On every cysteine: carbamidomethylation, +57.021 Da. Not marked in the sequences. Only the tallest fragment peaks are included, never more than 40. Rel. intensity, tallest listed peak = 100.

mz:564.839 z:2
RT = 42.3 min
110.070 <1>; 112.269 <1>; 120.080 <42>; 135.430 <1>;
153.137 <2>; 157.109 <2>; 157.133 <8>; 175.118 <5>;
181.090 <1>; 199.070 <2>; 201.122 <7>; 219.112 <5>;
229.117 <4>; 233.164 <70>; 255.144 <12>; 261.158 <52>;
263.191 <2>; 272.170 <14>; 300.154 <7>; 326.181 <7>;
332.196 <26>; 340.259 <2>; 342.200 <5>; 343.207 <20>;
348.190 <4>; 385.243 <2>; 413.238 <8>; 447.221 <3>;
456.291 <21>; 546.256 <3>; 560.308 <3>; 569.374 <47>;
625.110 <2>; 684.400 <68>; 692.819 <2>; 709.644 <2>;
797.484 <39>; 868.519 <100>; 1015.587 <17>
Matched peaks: 175.118 -> y(1); 272.170 -> y(2); 343.207 -> y(3); 456.291 -> y(4); 569.374 -> y(5); 684.400 -> y(6); 797.484 -> y(7); 868.519 -> y(8); 1015.587 -> y(9); 261.158 -> b(2); 332.196 -> b(3); 560.308 -> b(5); 157.109 -> y(1)-H2O; 255.144 -> y(2)-NH3; 326.181 -> y(3)-NH3; 233.164 -> a(2); 201.122 -> int. ID-CO; 219.112 -> int. FA; 229.117 -> int. ID; 300.154 -> int. AID; 342.200 -> int. IDL; 413.238 -> int. AIDL; 447.221 -> int. FAID; 120.080 -> F immonium
Proposed sequence: LFAIDLIAPR
Reliability: very strong
Formula: C54H89N13O13
Calculated mass: 1127.6703 Da
Intensity explained: 94%
Protein: Adenylosuccinate synthetase (purA, A5FLX9)
Taxon: Flavobacterium johnsoniae

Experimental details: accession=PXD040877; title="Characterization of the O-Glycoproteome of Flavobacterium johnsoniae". In terms of species, the sample is from Flavobacterium johnsoniae UW101. Conditions of this sample: strain: UW101; material: soluble fraction; extract: SDS-PAGE gel bands, trypsin digest. Proteolysis: trypsin. Acquisition was done on Orbitrap Fusion Lumos.